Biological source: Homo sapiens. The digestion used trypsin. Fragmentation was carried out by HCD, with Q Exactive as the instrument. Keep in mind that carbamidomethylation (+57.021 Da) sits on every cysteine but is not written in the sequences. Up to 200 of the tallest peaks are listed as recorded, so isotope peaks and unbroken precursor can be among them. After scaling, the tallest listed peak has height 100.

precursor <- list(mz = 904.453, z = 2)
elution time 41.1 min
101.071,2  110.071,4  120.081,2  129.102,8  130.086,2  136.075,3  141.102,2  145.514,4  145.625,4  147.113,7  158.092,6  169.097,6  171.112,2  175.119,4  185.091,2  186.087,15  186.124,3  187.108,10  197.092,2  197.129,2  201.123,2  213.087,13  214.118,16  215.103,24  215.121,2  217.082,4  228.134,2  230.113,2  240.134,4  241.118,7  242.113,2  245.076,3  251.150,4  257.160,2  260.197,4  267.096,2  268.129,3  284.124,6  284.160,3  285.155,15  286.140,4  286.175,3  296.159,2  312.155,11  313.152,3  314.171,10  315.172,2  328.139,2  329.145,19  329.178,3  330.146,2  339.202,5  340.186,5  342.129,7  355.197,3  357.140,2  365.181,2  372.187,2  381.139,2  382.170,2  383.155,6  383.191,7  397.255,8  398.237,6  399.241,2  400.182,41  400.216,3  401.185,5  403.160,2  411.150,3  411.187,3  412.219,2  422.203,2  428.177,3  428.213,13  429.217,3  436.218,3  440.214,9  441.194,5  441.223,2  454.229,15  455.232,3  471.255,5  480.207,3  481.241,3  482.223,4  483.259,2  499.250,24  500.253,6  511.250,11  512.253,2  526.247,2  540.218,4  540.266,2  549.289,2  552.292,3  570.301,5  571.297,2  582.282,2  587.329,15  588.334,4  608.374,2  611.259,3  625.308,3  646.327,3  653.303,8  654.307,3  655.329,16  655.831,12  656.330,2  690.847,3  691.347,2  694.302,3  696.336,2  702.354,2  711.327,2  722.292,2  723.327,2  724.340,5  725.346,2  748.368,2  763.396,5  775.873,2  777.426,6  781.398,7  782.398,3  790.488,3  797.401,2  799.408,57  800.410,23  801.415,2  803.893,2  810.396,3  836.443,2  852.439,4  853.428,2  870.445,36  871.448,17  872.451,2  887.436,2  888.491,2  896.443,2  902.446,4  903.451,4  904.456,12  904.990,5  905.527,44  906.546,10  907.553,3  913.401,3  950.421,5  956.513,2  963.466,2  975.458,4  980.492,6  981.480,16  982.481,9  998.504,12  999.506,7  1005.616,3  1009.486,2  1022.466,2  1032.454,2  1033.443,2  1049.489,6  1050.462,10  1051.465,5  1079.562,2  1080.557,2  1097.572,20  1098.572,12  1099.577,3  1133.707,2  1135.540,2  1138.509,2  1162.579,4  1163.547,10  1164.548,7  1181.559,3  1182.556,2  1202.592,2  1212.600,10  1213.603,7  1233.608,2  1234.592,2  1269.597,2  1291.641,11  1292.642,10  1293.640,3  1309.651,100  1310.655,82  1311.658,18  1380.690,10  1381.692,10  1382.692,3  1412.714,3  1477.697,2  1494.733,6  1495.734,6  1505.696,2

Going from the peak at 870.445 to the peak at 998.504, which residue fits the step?
Measured gap 128.059 versus residue mass 128.059: a match to glutamine (Q).

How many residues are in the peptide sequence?
A total of 16 residues.

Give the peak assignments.
imm Q 101.071, imm H 110.071, y1-H2O 129.102, y1-NH3 130.086, AP-CO internal 141.102, y1 147.113, NA-CO internal 158.092, AP internal 169.097, PD-CO internal 185.091, NA internal 186.087, VN-CO internal 186.124, a2 187.108, b2-H2O 197.092, PD internal 213.087, VN internal 214.118, b2 215.103, VN internal M+1 215.121, VQ internal 228.134, HL internal 251.150, y2 260.197, APD internal 284.124, VNA internal 285.155, a3 286.175, b3-H2O 296.159, PDV internal 312.155, b3 314.171, b3 M+1 315.172, W[Trp->Kynurenin]H internal 328.139, DVN internal 329.145, DVN internal M+1 330.146, APDV internal 383.191, y3 397.255, DVNA internal 400.182, a4 400.216, DVNA internal M+1 401.185, PDW[Trp->Kynurenin] internal 403.160, b4-NH3 411.187, b4 428.213, b4 M+1 429.217, PDVQ internal 440.214, W[Trp->Kynurenin]HL internal 441.223, a5 471.255, b5-H2O 481.241, b5-NH3 482.223, b5 499.250, b5 M+1 500.253, PDVQA internal 511.250, PDVQA internal M+1 512.253, PDW[Trp->Kynurenin]H internal 540.218, y9(2+) 549.289, y4-NH3 570.301, y4 587.329, y4 M+1 588.334, y11-H2O(2+) 646.327, PDW[Trp->Kynurenin]HL internal 653.303, PDW[Trp->Kynurenin]HL internal M+1 654.307, y11(2+) 655.329, y11(2+) M+1 655.831, y11(2+) M+2 656.330, y12(2+) 690.847, y12(2+) M+1 691.347, b7-NH3 694.302, y5 702.354, b7 711.327, y6-H2O 781.398, a8 782.398, y14(2+) 797.401, y6 799.408, y6 M+1 800.410, y6 M+2 801.415, b8 810.396, y7-H2O 852.439, y7 870.445, y7 M+1 871.448, y7 M+2 872.451, p(2+) 904.456, y8-H2O 980.492, y8-NH3 981.480, y8-NH3 M+1 982.481, y8 998.504, y8 M+1 999.506, b10 1009.486, y9-H2O 1079.562, y9-H2O M+1 1080.557, y9 1097.572, y9 M+1 1098.572, y9 M+2 1099.577, y10 1212.600, y10 M+1 1213.603, y11-H2O 1291.641, y11-H2O M+1 1292.642, y11-H2O M+2 1293.640, y11 1309.651, y11 M+1 1310.655, y11 M+2 1311.658, y12 1380.690, y12 M+1 1381.692, y12 M+2 1382.692, y13-NH3 1477.697, y13 1494.733, y13 M+1 1495.734

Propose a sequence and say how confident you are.
VDVNAPDVQAPDW[Trp->Kynurenin]HLK
Conf.: fairly confident